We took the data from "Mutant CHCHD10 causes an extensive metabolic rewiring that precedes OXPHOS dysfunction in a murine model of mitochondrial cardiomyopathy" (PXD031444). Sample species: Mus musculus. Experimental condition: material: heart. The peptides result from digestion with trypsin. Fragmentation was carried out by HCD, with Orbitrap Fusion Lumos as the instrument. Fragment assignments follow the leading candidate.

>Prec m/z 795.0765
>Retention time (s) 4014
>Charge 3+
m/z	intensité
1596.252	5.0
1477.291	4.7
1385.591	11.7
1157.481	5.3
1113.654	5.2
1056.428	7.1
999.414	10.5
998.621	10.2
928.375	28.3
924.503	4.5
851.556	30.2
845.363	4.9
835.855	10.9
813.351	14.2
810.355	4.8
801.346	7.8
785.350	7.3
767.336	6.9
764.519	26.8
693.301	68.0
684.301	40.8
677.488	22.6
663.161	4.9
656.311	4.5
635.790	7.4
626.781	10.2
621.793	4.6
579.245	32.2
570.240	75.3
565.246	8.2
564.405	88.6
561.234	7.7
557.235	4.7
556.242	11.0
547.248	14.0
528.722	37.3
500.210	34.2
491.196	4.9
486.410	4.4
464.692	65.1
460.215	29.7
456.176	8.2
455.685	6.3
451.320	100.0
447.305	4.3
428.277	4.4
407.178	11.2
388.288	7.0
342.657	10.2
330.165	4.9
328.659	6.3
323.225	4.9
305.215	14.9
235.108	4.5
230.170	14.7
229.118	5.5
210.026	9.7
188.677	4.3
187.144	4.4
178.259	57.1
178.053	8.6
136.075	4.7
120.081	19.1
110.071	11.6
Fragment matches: 451.320 y1 +K(+304.21), 564.405 y2 +L, 677.488 y3 +L, 764.519 y4 +S, 851.556 y5 +S, 998.621 y6 +F, 1113.654 y7 +D, 460.215 b4, 547.248 b5 +S, 684.301 b6 +H, 342.657 b6(2+), 813.351 b7 +E, 407.178 b7(2+), 928.375 b8 +D, 464.692 b8(2+), 999.414 b9 +A, 500.210 b9(2+), 1056.428 b10 +G, 528.722 b10(2+), 1157.481 b11 +T, 579.245 b11(2+), 635.790 b12(2+) +L, 1385.591 b13 +D, 693.301 b13(2+), 810.355 b15(2+) +FS, 455.685 b8-H2O(2+), 456.176 b8-NH3(2+), 570.240 b11-H2O(2+), 626.781 b12-H2O(2+), 801.346 b15-H2O(2+), 656.311 a6, 785.350 a7, 229.118 internal-LD, 235.108 internal-FS, 330.165 internal-TLD, 110.071 imm(H), 120.081 imm(F), 305.215 whole tag
Sequence: RTSDSHEDAGTLDFSSLLK(+304.21)
Reliability: firm, 99%
Next best: none found
Mods: a TMTpro tag on K19
Chemical formula: C95[13C]7H164N26[15N]2O37
Intensity explained: 80%
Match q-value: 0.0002
Species: Mus musculus
Measured neutral mass: 2382.208 Da
Order taken from the database: R1-D4